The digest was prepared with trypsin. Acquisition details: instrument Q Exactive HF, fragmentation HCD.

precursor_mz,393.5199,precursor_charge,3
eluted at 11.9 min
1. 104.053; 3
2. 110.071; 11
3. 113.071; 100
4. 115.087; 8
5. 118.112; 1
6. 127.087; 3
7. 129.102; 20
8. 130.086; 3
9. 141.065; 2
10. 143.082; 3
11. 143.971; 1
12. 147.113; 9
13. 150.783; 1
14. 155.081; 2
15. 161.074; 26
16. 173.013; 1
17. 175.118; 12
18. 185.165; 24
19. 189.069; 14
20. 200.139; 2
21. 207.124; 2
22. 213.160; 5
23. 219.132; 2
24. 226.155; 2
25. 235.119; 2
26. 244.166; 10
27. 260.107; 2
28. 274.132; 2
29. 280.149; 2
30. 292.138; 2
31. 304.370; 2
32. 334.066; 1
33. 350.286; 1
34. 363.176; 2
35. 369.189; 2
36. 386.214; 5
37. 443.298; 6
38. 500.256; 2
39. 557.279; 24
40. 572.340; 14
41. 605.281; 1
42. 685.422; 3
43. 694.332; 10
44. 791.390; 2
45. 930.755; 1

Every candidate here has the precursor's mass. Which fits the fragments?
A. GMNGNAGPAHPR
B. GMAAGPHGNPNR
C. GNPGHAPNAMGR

Choice B, GMAAGPHGNPNR.

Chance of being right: 99%
Fragment ions:
  161.074 a2
  557.279 y5
  189.069 b2
  175.118 y1
  110.071 imm H
  694.332 y6
  386.214 y3
  104.053 imm M
  500.256 y4
  369.189 y3-NH3
  292.138 internal GPH
  363.176 internal AGPH
  260.107 b3
  791.390 y7